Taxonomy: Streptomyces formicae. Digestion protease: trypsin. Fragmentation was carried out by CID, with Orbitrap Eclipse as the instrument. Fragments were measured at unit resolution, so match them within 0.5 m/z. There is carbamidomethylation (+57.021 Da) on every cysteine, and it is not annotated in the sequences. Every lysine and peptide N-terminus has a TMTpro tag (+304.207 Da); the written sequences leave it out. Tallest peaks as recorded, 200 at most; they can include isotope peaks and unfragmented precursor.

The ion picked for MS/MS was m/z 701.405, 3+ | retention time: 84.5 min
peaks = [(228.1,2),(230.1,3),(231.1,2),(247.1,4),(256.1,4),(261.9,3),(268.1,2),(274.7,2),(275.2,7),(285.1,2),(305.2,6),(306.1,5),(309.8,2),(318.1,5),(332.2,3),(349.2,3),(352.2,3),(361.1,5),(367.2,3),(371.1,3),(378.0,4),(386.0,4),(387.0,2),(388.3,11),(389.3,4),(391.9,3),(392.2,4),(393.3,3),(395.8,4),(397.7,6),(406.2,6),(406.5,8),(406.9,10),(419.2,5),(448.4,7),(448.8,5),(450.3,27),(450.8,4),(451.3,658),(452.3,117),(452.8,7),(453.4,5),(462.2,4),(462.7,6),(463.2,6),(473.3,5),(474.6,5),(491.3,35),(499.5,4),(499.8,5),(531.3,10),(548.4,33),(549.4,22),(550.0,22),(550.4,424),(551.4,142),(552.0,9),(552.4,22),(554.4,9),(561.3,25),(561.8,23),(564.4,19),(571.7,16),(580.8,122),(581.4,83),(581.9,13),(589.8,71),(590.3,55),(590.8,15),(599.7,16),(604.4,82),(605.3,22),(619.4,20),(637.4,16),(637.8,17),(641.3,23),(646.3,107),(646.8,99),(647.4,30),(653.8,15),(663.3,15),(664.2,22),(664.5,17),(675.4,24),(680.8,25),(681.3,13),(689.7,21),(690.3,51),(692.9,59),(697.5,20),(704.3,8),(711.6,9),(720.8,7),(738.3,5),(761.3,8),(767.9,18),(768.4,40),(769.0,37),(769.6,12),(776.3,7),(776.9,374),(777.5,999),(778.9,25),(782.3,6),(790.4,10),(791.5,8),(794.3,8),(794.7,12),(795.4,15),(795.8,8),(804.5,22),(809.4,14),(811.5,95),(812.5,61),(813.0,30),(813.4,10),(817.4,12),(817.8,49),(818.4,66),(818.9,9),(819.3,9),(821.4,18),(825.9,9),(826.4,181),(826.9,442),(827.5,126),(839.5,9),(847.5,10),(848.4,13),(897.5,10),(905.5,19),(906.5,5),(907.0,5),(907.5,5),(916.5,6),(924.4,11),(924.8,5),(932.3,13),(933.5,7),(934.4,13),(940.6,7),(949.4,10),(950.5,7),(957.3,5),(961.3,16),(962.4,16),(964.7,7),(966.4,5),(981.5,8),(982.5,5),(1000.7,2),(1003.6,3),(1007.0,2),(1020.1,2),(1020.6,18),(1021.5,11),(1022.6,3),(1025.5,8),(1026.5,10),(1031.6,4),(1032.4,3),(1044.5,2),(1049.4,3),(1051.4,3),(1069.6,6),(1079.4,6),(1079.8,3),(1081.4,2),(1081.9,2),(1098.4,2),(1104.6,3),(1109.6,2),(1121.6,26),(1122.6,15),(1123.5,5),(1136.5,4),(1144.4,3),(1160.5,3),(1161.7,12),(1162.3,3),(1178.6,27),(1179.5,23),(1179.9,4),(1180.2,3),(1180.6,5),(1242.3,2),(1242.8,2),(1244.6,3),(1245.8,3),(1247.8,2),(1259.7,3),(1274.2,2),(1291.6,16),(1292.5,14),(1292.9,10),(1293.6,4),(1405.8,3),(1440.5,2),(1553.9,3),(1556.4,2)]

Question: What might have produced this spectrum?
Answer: SVLVSDDTGLNFVK 99%

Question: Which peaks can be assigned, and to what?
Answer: 451.3 (y1); 452.3 (y1 13C); 550.4 (y2); 551.4 (y2 13C); 561.3 (b8(2+)); 580.8 (b9-18(2+)); 589.8 (b9(2+)); 604.4 (b3); 605.3 (b3 13C); 646.3 (b10(2+)); 776.9 (b12(2+)); 811.5 (y4); 812.5 (y4 13C); 826.9 (b13(2+)); 1121.6 (b8); 1122.6 (b8 13C); 1178.6 (b9); 1179.5 (b9 13C)

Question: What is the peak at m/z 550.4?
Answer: Peak at m/z 550.4, assigned y2: the last 2 residues (VK), charge 1+.

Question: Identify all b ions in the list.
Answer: b3, b8, b9, b10, b12 and b13.

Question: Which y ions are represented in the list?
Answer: y1, y2 and y4.